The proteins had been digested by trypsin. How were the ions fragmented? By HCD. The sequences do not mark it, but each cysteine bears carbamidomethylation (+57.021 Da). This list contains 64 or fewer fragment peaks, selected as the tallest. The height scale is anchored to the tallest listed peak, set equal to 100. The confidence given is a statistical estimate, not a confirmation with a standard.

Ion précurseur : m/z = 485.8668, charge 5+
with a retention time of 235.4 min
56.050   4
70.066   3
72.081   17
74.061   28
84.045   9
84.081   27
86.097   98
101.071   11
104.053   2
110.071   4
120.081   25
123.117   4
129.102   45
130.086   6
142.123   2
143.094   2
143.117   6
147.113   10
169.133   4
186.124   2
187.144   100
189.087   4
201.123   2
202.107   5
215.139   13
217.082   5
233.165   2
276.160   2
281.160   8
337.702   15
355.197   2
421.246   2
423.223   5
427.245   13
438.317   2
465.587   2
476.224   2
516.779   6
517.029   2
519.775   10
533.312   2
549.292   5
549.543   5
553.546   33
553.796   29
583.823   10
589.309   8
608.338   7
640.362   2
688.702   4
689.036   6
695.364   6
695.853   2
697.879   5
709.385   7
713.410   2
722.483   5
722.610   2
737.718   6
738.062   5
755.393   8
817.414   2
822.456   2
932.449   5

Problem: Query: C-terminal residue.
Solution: K (lysine).

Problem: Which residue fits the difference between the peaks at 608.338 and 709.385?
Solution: Peak-to-peak difference 101.047; matches threonine (T), residue mass 101.048.

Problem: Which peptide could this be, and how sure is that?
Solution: TLFGRDLLDDLKSELTGKFEK
Confidence in the match: 0.99

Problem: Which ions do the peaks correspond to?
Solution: y1 = 147.113, y1^2+ = 74.061, y3 = 423.223, y5 = 608.338, y6 = 709.385, y6^2+ = 355.197, y9^2+ = 519.775, y10^2+ = 583.823, y11^2+ = 640.362, y11^3+ = 427.245, y12^2+ = 697.879, y12^3+ = 465.587, y13^2+ = 755.393, y18^3+ = 688.702, y19^3+ = 737.718, b2 = 215.139, y1-H2O = 129.102, y1-NH3 = 130.086, y4-H2O = 533.312, a2 = 187.144, int. GK = 186.124, int. SE-CO = 189.087, int. SE = 217.082, int. FGRD = 476.224, immonium E-H2O = 84.045, immonium K-NH3 = 84.081, immonium L/I = 86.097, immonium F = 120.081, y18^3+ 13C = 689.036

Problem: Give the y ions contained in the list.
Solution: y1, y3, y5, y6, y9, y10, y11, y12, y13, y18 and y19.

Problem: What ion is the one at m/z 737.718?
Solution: The identity of the m/z 737.718 peak is y19^3+: the last 19 residues (FGRDLLDDLKSELTGKFEK), charge 3+.